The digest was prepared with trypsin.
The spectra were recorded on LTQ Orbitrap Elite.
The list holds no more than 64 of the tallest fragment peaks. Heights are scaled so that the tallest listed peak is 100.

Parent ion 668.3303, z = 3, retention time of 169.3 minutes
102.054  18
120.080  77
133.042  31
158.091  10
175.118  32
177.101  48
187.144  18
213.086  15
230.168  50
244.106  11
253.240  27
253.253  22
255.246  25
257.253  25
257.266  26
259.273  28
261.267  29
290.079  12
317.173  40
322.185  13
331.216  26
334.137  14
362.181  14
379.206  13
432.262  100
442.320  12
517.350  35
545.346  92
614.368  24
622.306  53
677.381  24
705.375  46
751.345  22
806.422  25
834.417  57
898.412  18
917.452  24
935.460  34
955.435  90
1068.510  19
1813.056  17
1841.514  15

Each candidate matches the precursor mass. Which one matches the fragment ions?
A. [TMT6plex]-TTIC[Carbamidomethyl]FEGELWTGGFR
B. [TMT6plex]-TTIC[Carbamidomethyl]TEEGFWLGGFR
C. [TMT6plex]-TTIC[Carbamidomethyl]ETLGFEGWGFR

Final answer: C, [TMT6plex]-TTIC[Carbamidomethyl]ETLGFEGWGFR. Ion types: b and y; matched: 8 for A, 10 for B and 14 for C.

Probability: 0.99
Peak identities: b2 = 432.262; b3 = 545.346; y8 = 955.435; F immonium = 120.080; b5 = 834.417; y5 = 622.306; intact tag = 230.168; b4 = 705.375; a3 = 517.350; b6 = 935.460; y1 = 175.118; C(cam) immonium = 133.042; b1 = 331.216; a5 = 806.422; b6-H2O = 917.452; a4 = 677.381; y6 = 751.345; y9 = 1068.510; E immonium = 102.054; y7 = 898.412; int GFE = 334.137; y3-NH3 = 362.181; y3 = 379.206; y2 = 322.185; int C[Carbamidomethyl]E = 290.079; int GW = 244.106; y1-NH3 = 158.091